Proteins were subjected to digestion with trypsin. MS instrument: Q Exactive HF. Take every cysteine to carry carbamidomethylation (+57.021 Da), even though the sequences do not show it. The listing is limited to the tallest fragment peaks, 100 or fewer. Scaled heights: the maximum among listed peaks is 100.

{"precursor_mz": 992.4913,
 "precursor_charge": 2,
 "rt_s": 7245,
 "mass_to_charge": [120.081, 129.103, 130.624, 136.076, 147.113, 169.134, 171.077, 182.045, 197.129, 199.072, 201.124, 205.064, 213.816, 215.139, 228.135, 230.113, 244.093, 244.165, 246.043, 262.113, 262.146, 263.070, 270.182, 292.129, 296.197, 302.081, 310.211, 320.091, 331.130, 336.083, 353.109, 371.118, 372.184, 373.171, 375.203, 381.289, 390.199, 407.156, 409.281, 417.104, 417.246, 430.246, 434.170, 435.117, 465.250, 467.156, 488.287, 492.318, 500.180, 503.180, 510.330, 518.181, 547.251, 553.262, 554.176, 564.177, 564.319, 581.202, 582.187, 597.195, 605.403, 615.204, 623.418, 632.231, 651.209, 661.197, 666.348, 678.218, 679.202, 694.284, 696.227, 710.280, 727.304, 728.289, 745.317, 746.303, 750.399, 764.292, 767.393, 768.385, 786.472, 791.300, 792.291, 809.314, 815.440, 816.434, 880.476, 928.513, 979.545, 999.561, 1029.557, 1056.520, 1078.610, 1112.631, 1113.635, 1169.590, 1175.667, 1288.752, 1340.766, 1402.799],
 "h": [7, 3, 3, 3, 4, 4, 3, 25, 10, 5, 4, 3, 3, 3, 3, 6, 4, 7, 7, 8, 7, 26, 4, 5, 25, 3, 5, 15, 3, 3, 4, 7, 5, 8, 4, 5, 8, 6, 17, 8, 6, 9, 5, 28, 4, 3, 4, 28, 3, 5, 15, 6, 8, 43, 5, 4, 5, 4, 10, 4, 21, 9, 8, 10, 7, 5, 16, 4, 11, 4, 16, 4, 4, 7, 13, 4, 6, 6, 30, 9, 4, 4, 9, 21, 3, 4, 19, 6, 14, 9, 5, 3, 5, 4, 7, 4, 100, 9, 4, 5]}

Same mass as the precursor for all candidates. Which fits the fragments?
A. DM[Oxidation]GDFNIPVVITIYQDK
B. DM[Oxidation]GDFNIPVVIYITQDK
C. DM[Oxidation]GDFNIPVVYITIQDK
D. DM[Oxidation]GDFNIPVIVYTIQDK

The answer is DM[Oxidation]GDFNIPVVITIYQDK, option A. Matched b and y ions stand at 17 for A, 15 for B, 14 for C and 14 for D.

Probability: 0.99
What each peak is: 120.081 [F immonium]; 129.103 [y1-H2O]; 136.076 [Y immonium]; 147.113 [y1]; 169.134 [int. PV-CO]; 197.129 [int. PV]; 199.072 [b2-CH4SO]; 205.064 [int. M[Oxidation]G]; 215.139 [int. IT]; 228.135 [int. NI]; 244.093 [int. QD]; 263.070 [b2]; 292.129 [int. YQ]; 296.197 [int. PVV]; 302.081 [b3-H2O]; 310.211 [int. IPV]; 320.091 [b3]; 371.118 [b4-CH4SO]; 372.184 [y3-H2O]; 373.171 [y3-NH3]; 375.203 [int. FNI]; 390.199 [y3]; 407.156 [int. YQD]; 409.281 [int. IPVV]; 417.104 [b4-H2O]; 434.170 [int. GDFN]; 435.117 [b4]; 467.156 [int. M[Oxidation]GDF]; 510.330 [int. PVVIT]; 553.262 [y4]; 564.177 [b5-H2O]; 582.187 [b5]; 632.231 [b6-CH4SO]; 666.348 [y5]; 678.218 [b6-H2O]; 679.202 [b6-NH3]; 696.227 [b6]; 745.317 [b7-CH4SO]; 767.393 [y6]; 791.300 [b7-H2O]; 792.291 [b7-NH3]; 809.314 [b7]; 880.476 [y7]; 979.545 [y8]; 1078.610 [y9]; 1175.667 [y10]; 1288.752 [y11]; 1402.799 [y12]